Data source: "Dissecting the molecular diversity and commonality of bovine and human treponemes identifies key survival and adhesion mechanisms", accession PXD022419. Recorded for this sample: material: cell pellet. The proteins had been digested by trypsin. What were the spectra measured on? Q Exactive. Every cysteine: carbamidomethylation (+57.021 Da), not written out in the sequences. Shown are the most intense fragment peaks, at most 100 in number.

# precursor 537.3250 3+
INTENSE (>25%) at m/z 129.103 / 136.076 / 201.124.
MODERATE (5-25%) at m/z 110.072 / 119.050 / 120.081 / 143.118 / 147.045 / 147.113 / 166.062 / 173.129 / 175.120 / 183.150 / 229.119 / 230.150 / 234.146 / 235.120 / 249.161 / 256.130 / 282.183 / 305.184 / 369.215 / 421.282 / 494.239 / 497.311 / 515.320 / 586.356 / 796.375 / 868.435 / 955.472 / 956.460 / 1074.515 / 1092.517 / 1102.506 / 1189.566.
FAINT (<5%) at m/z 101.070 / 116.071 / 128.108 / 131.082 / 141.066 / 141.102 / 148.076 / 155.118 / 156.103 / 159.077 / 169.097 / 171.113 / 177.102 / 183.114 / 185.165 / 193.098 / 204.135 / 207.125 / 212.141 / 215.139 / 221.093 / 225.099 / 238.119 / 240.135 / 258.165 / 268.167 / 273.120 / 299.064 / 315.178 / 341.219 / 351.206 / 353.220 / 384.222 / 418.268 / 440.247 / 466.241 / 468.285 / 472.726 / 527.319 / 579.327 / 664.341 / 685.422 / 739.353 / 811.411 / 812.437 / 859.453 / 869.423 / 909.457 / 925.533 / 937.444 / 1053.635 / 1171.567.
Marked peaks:
147.11  y1
234.15  y2
305.18  y3
418.27  y4
515.32  y5
258.17  y5(2+)
586.36  y6
685.42  y7
1053.64  y11
527.32  y11(2+)
229.12  b2
925.53  b9
129.10  y1-18
497.31  y5-18
249.16  y5-18(2+)
201.12  a2
238.12  internal PSA-18
256.13  internal PSA
268.17  internal VAP
282.18  internal API
353.22  internal APIA
369.22  internal PSAL
384.22  internal KPSA
468.29  internal PSALV
Putative IDs:
* DLVTKPSALVAPIASK [almost certain]
Mods: none; Monoisotopic mass: 1608.9451 Da; Explained intensity: 33%; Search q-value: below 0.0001; Precursor neutral mass: 1608.953 Da; Residues whose order the peaks leave open: D1-L2, V3-K5, P6-L9